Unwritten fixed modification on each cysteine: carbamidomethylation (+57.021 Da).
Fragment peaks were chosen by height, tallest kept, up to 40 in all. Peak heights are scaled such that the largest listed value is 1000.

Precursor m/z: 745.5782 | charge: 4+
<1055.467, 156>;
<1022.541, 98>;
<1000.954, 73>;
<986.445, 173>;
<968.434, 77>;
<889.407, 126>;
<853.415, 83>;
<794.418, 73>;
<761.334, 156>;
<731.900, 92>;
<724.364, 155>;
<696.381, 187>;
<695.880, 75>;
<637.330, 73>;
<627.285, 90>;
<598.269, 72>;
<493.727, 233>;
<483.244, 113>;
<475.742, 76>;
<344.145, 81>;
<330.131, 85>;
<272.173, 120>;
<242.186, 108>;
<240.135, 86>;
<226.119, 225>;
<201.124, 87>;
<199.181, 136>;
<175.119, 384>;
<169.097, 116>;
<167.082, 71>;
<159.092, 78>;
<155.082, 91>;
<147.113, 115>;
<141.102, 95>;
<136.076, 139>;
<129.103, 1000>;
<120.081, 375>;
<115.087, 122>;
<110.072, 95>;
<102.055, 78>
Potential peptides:
1) LKIDDVVPADGDRS(+79.97)PS(+79.97)PAPQYDNHGR [90%]
Modified residues: phosphorylation on S14 and phosphorylation on S16
Calculated mass: 2978.2961 Da
Share of listed intensity explained: 29%
Bond coverage: 6 of 25
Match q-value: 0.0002
Protein's organism: Neurospora crassa
Residues whose order the peaks leave open: L1-K2, I3-A18, P19-Q20, N23-G25
Peaks accounted for:
<1055.467, 156> <unknown>;
<1022.541, 98> <unknown>;
<1000.954, 73> <unknown>;
<986.445, 173> <y8>;
<968.434, 77> <y8-H2O>;
<889.407, 126> <unknown>;
<853.415, 83> <unknown>;
<794.418, 73> <unknown>;
<761.334, 156> <y6>;
<731.900, 92> <unknown>;
<724.364, 155> <unknown>;
<696.381, 187> <unknown>;
<695.880, 75> <unknown>;
<637.330, 73> <unknown>;
<627.285, 90> <unknown>;
<598.269, 72> <y5>;
<493.727, 233> <y8++>;
<483.244, 113> <y4>;
<475.742, 76> <unknown>;
<344.145, 81> <IDD internal>;
<330.131, 85> <DDV internal>;
<272.173, 120> <unknown>;
<242.186, 108> <b2>;
<240.135, 86> <unknown>;
<226.119, 225> <unknown>;
<201.124, 87> <unknown>;
<199.181, 136> <unknown>;
<175.119, 384> <y1>;
<169.097, 116> <unknown>;
<167.082, 71> <unknown>;
<159.092, 78> <unknown>;
<155.082, 91> <unknown>;
<147.113, 115> <unknown>;
<141.102, 95> <unknown>;
<136.076, 139> <imm. Y>;
<129.103, 1000> <unknown>;
<120.081, 375> <unknown>;
<115.087, 122> <unknown>;
<110.072, 95> <imm. H>;
<102.055, 78> <unknown>

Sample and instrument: The sample was prepared from Neurospora crassa. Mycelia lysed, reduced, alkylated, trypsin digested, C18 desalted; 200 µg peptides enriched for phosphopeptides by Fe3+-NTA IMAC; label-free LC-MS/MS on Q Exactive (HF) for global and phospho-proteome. Proteins were proteolysed with trypsin.